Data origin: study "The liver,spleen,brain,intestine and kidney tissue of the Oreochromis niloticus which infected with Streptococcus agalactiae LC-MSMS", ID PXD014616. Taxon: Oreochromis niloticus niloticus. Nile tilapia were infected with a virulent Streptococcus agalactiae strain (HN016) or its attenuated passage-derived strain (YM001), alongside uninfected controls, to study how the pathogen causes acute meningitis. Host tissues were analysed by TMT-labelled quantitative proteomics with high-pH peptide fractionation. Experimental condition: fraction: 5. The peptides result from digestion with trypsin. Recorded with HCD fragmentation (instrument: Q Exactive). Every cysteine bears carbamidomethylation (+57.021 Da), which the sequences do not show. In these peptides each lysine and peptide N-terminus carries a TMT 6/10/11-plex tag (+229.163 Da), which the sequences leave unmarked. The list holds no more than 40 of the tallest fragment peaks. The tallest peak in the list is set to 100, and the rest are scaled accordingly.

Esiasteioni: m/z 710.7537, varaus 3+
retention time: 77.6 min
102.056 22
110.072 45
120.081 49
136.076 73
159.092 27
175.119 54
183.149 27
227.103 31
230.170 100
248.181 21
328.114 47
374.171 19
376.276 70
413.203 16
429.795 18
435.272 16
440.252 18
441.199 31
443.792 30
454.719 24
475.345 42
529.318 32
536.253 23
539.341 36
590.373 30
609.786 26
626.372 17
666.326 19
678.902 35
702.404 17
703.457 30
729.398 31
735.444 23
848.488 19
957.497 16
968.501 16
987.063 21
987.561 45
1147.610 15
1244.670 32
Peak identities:
y1: 175.119
y3: 435.272
y9: 1147.610
y10: 1244.670
b3: 529.318
b4 2+: 443.792
b8 2+: 678.902
b9 2+: 735.444
b11 2+: 848.488
int(PFE): 374.171
immonium E: 102.056
immonium F: 120.081
tag ion: 230.170
ID: GIEKPPFELPEFIR (0.99)
Precursor mass error: +4.8 ppm
Explained intensity: 35%
From protein: Splicing factor 3b, subunit 2 (SF3B2, I3K5N9)
Position in protein: 490-503
Protein's organism: Oreochromis niloticus
Neutral mass: 2129.239 Da
Order taken from the database: G1-E3, P6-E8, P10-E11, F12-I13